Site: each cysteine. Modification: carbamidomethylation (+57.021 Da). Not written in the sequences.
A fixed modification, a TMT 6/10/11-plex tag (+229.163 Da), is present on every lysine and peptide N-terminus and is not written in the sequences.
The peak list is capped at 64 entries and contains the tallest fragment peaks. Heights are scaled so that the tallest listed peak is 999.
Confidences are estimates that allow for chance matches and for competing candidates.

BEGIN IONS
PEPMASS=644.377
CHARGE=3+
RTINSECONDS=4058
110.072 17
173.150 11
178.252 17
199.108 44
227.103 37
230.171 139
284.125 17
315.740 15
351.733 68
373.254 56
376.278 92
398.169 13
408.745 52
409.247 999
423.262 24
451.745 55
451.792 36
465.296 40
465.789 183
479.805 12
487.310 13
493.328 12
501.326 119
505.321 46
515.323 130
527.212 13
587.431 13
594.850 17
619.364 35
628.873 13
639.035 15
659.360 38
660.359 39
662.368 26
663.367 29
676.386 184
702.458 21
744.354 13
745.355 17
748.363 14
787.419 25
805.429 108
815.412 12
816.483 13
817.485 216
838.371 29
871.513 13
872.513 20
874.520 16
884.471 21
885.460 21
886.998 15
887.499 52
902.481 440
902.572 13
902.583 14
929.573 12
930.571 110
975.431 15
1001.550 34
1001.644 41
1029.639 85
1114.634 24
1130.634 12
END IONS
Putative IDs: {"KDDIVPEGNEK": "firm"}
Elemental formula: C76[13C]12H146N17[15N]3O27; Calculated mass: 1930.0980 Da; Backbone bonds with an ion: 10 of 10; Organism: Desulfitobacterium hafniense; Observed mass: 1930.109 Da; Residues whose order the peaks leave open: none
Annotated peaks:
- 409.25: b3^2
- 902.48: y6
- 817.49: b3
- 676.39: y4
- 465.79: b4^2
- 230.17: intact tag
- 515.32: b5^2
- 930.57: b4
- 805.43: y5
- 376.28: y1
- 1029.64: b5
- 351.73: b2^2
- 451.75: y6^2
- 505.32: y2
- 199.11: internal PE-28
- 1001.64: a5
- 659.36: y4-17
- 227.10: internal PE
- 619.36: y3
- 1001.55: y7
- 787.42: y5-18
- 1114.63: y8
- 884.47: y6-18
- 885.46: y6-17
- 702.46: b2
- 284.13: internal PEG
- 398.17: internal PEGN
- 527.21: internal PEGNE
- 487.31: y2-18
- 902.57: a4
- 587.43: b1

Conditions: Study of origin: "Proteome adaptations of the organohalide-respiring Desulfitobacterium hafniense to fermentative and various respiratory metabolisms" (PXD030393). The sample comes from Desulfitobacterium hafniense DCB-2. Conditions of this sample: strain: DCB-2; material: cells; extract: OFF-Gel peptide fraction; fraction: 01. Protease: trypsin. The spectra come from Orbitrap Fusion Lumos, and fragmentation was by HCD.